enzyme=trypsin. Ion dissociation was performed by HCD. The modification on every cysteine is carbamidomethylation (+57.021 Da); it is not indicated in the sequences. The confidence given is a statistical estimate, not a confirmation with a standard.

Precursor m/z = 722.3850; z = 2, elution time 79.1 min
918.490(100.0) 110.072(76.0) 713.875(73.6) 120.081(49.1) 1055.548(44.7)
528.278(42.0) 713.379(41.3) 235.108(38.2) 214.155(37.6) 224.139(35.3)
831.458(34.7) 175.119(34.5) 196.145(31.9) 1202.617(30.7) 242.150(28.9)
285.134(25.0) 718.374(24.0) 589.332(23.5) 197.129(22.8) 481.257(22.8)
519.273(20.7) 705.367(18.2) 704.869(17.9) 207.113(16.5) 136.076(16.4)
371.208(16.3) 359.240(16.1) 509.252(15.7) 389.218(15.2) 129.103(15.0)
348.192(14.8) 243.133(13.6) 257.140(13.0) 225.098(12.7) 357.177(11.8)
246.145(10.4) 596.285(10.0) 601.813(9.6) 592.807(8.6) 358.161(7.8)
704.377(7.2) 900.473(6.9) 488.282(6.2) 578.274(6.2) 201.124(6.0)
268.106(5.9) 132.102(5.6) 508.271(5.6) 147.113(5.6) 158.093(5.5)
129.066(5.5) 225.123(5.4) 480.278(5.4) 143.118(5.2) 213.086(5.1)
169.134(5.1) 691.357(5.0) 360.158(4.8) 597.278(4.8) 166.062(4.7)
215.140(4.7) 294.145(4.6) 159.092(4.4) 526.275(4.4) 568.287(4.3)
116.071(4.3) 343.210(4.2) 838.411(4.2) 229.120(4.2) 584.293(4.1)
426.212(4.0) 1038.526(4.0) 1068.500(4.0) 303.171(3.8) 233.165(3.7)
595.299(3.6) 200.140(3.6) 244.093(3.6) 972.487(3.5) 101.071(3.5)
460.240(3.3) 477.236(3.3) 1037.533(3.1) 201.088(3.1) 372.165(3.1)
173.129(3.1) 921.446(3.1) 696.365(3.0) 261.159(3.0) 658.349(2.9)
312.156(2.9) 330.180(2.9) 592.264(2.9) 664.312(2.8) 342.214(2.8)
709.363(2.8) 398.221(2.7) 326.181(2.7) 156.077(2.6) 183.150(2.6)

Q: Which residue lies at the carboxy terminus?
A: Arginine (R)

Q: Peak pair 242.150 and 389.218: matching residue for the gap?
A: Subtraction gives 147.068, which matches the residue mass of phenylalanine (F) (147.068).

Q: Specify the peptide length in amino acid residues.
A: Length: 12 residues.

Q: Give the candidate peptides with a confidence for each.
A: QLFHSLETELAR [99%]

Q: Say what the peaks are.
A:
- 175.119: y1
- 359.240: y3
- 488.282: y4
- 589.332: y5
- 718.374: y6
- 831.458: y7
- 918.490: y8
- 1055.548: y9
- 528.278: y9++
- 1202.617: y10
- 601.813: y10++
- 658.349: y11++
- 242.150: b2
- 389.218: b3
- 526.275: b4
- 158.093: y1-NH3
- 342.214: y3-NH3
- 900.473: y8-H2O
- 1037.533: y9-H2O
- 1038.526: y9-NH3
- 519.273: y9-H2O++
- 592.807: y10-H2O++
- 224.139: b2-H2O
- 225.123: b2-NH3
- 371.208: b3-H2O
- 508.271: b4-H2O
- 509.252: b4-NH3
- 595.299: b5-H2O
- 596.285: b5-NH3
- 709.363: b6-NH3
- 838.411: b7-NH3
- 1068.500: b9-NH3
- 101.071: a1
- 214.155: a2
- 713.379: p-H2O++
- 713.875: p-NH3++
- 173.129: internal SL-CO
- 201.124: internal SL
- 215.140: internal LE-CO
- 225.098: internal HS
- 233.165: internal LF-CO
- 243.133: internal LE
- 257.140: internal FH-CO
- 261.159: internal LF
- 285.134: internal FH
- 372.165: internal FHS
- 398.221: internal LFH
- 110.072: Imm-H
- 120.081: Imm-F

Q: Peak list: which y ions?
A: y1, y3, y4, y5, y6, y7, y8, y9, y10 and y11.